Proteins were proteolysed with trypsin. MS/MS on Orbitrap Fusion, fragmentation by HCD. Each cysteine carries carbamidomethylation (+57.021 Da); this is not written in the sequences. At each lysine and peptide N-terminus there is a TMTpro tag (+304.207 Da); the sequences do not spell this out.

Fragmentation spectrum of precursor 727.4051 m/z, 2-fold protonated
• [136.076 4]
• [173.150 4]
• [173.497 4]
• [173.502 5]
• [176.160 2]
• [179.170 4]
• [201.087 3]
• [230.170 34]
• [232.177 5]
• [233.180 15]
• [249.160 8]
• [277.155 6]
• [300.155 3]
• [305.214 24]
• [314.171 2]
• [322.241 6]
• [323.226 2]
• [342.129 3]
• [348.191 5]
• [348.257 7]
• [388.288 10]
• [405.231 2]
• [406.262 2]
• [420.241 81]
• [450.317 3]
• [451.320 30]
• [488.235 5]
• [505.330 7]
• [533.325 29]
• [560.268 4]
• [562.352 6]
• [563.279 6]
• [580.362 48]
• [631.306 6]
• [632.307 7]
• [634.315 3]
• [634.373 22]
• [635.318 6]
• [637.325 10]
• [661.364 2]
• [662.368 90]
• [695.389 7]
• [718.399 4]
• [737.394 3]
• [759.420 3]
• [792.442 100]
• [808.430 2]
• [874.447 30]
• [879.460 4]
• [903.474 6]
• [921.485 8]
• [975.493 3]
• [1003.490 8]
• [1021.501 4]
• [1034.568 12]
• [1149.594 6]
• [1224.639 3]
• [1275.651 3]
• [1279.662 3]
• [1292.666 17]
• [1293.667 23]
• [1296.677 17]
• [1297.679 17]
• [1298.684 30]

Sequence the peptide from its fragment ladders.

Converting the precursor at m/z 727.4051 (2+) to neutral mass gives 1452.796 Da.

The y series is read from the C-terminus and starts from water plus a proton (19.018):
y1 451.320: +432.302 = K(+304.21)
y2 580.362: +129.042 = E
y3 695.389: +115.027 = D
y4 792.442: +97.053 = P
y5 921.485: +129.043 = E
y6 1034.568: +113.083 = L/I
How far from the last y ion to MH+? 419.23 = D with the terminal +304.21

b ions: N-terminus first, starting mass one proton (1.007):
b1 420.241: +419.234 = D with the terminal +304.21
b2 533.325: +113.084 = L/I
b3 662.368: +129.043 = E
b4 759.420: +97.052 = P
b5 874.447: +115.027 = D
b6 1003.490: +129.043 = E
MH+ - H2O - last b ion: 432.30 = K(+304.21)

The matched sequence, DLEPDEK, has a theoretical mass of 1452.796 Da. The ladders do not distinguish L from I.

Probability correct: 99%
Ions assigned:
ion	m/z
cleaved tag	305.214
int EPD	342.129
b1	420.241
y1	451.320
a2	505.330
b2	533.325
y2-H2O	562.352
y2	580.362
a3	634.373
b3	662.368
y3	695.389
precursor-H2O++	718.399
b4	759.420
y4	792.442
b5	874.447
y5-H2O	903.474
y5	921.485
a6	975.493
b6	1003.490
y6	1034.568